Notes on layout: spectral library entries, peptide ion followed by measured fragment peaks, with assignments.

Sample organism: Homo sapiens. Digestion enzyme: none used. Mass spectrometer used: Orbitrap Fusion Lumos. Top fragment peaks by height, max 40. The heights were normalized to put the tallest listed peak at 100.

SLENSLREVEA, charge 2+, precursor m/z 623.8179
- <peak mz="102.055" i="4"/> "imm E"
- <peak mz="120.081" i="4"/>
- <peak mz="129.102" i="5"/>
- <peak mz="136.076" i="3"/>
- <peak mz="173.128" i="78"/> "a2"
- <peak mz="201.086" i="42"/> "y2-H2O"
- <peak mz="201.123" i="38"/> "b2"
- <peak mz="219.097" i="8"/> "y2"
- <peak mz="226.082" i="3"/> "internal-EN-H2O"
- <peak mz="229.118" i="4"/> "internal-EV"
- <peak mz="244.092" i="3"/> "internal-EN"
- <peak mz="295.102" i="4"/>
- <peak mz="330.165" i="8"/> "b3"
- <peak mz="400.716" i="4"/> "b7(2+)"
- <peak mz="543.236" i="4"/>
- <peak mz="592.841" i="4"/>
- <peak mz="600.310" i="6"/>
- <peak mz="603.309" i="15"/> "y5"
- <peak mz="714.378" i="4"/>
- <peak mz="716.391" i="16"/> "y6"
- <peak mz="729.350" i="9"/>
- <peak mz="782.412" i="3"/> "b7-H2O"
- <peak mz="800.423" i="15"/> "b7"
- <peak mz="803.426" i="26"/> "y7"
- <peak mz="810.408" i="4"/>
- <peak mz="828.421" i="18"/>
- <peak mz="900.457" i="6"/>
- <peak mz="912.441" i="13"/> "b8-NH3"
- <peak mz="917.466" i="56"/> "y8"
- <peak mz="929.467" i="76"/> "b8"
- <peak mz="957.461" i="18"/>
- <peak mz="1000.535" i="37"/> "a9"
- <peak mz="1011.497" i="5"/>
- <peak mz="1028.533" i="77"/> "b9"
- <peak mz="1046.508" i="100"/> "y9"
- <peak mz="1057.479" i="3"/>
- <peak mz="1157.580" i="5"/> "b10"
- <peak mz="1228.616" i="11"/>
- <peak mz="1246.619" i="18"/> "precursor"
- <peak mz="1247.500" i="10"/>
Reliability: near certain, 99%

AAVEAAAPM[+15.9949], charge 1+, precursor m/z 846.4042
- <peak mz="143.082" i="2"/> "b2"
- <peak mz="166.053" i="11"/> "y1"
- <peak mz="169.097" i="5"/> "internal-AP"
- <peak mz="197.128" i="2"/>
- <peak mz="199.108" i="10"/> "y2-CH4SO"
- <peak mz="214.118" i="8"/> "internal-AAA"
- <peak mz="229.118" i="5"/> "internal-VE"
- <peak mz="240.133" i="2"/> "internal-AAP"
- <peak mz="242.149" i="3"/> "b3"
- <peak mz="254.113" i="2"/> "internal-EAA-H2O"
- <peak mz="257.161" i="2"/>
- <peak mz="263.105" i="100"/> "y2"
- <peak mz="268.165" i="2"/>
- <peak mz="272.124" i="9"/> "internal-EAA"
- <peak mz="285.156" i="11"/>
- <peak mz="300.155" i="9"/> "internal-AVE"
- <peak mz="313.186" i="5"/>
- <peak mz="325.149" i="9"/>
- <peak mz="334.142" i="17"/> "y3"
- <peak mz="343.160" i="11"/> "internal-EAAA"
- <peak mz="343.196" i="2"/> "a4"
- <peak mz="356.192" i="8"/>
- <peak mz="369.176" i="3"/>
- <peak mz="371.191" i="11"/> "b4"
- <peak mz="381.368" i="2"/>
- <peak mz="384.223" i="7"/>
- <peak mz="386.203" i="2"/>
- <peak mz="396.186" i="12"/>
- <peak mz="397.206" i="10"/>
- <peak mz="414.198" i="23"/>
- <peak mz="414.231" i="5"/> "a5"
- <peak mz="424.217" i="2"/> "b5-H2O"
- <peak mz="442.229" i="16"/> "b5"
- <peak mz="457.240" i="2"/>
- <peak mz="467.225" i="3"/>
- <peak mz="468.244" i="17"/>
- <peak mz="485.235" i="10"/>
- <peak mz="485.272" i="7"/> "a6"
- <peak mz="513.266" i="19"/> "b6"
- <peak mz="726.893" i="3"/>
Reliability: near certain, 99%